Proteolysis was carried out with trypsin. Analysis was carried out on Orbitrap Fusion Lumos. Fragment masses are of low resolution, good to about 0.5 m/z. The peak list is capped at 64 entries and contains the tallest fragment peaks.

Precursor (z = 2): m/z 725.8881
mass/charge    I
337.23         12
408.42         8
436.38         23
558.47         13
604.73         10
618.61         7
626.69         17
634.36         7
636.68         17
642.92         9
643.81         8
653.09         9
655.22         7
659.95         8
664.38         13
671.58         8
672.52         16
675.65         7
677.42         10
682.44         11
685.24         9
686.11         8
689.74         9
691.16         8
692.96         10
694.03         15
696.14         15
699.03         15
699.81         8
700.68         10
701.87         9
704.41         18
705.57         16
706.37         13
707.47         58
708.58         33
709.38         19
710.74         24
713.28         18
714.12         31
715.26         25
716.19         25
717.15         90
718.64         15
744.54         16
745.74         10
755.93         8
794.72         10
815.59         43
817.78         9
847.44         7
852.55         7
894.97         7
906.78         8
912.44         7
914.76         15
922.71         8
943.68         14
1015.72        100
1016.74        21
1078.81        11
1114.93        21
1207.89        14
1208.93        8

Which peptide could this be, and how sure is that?
AGAHVTVASVGQEPK
Probability: 99%

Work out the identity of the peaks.
m/z 337.23: b(4)
m/z 436.38: b(5)
m/z 558.47: y(5)
m/z 618.61: b(7)-H2O
m/z 626.69: y(12)^2
m/z 653.09: b(14)^2 or y(13)-H2O^2
m/z 707.47: b(8)
m/z 708.58: b(8) isotope
m/z 717.15: parent-H2O^2
m/z 744.54: y(7)
m/z 745.74: y(7) isotope
m/z 815.59: y(8)
m/z 914.76: y(9)
m/z 922.71: a(11)
m/z 1015.72: y(10)
m/z 1016.74: y(10) isotope
m/z 1078.81: b(12)
m/z 1207.89: b(13)
m/z 1208.93: b(13) isotope

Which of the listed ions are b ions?
b4, b5, b8, b12 and b13.

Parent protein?
DJ-1/PfpI domain-containing protein (SELMODRAFT_112362, D8SAX0), residues 30 to 44.

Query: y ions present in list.
y5, y7, y8, y9, y10 and y12.

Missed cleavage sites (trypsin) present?
There are none.